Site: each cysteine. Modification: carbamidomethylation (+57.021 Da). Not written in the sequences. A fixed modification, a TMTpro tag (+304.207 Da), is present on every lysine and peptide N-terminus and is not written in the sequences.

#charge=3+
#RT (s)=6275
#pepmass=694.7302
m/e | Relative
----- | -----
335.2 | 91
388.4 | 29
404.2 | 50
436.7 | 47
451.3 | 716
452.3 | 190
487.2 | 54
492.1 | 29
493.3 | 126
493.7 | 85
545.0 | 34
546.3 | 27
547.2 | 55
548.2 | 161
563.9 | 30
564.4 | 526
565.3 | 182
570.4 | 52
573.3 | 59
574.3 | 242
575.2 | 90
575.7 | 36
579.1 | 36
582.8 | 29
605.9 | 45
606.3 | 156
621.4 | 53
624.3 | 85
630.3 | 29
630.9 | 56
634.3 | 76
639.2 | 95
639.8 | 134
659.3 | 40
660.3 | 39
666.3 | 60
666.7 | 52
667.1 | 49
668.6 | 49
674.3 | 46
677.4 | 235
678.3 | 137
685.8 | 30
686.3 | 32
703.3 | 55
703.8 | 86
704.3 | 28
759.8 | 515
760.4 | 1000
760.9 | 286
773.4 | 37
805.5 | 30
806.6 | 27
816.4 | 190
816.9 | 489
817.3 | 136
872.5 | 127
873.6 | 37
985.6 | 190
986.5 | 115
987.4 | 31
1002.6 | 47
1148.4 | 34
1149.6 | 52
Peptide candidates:
  LDSFFAYEQLLK	firm, 99%
Modifications: only the fixed ones; Calculated mass: 2081.1694 Da; Explained intensity: 52%; Source protein: Alpha-1,2-mannosidase (KY5_7375, A0A291QLQ2); Residues: 588-599; Stretches of unproven order: L1-A6
Assignments: 451.3 = y1+ | 452.3 = y1+ iso1 | 493.3 = b6++ | 564.4 = y2+ | 565.3 = y2+ iso1 | 639.8 = b8++ | 677.4 = y3+ | 678.3 = y3+ iso1 | 703.8 = b9++ | 760.4 = b10++ | 805.5 = y4+ | 816.9 = b11++ | 985.6 = b6+ | 986.5 = b6+ iso1 | 1148.4 = b7+

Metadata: The specimen is from Streptomyces formicae. Sample details: material: whole-cell biomass; medium: SFM agar; time: 5 days growth. Protease used: trypsin. Setup: Orbitrap Eclipse, CID. Low-resolution MS/MS; allow 0.5 m/z on fragment masses.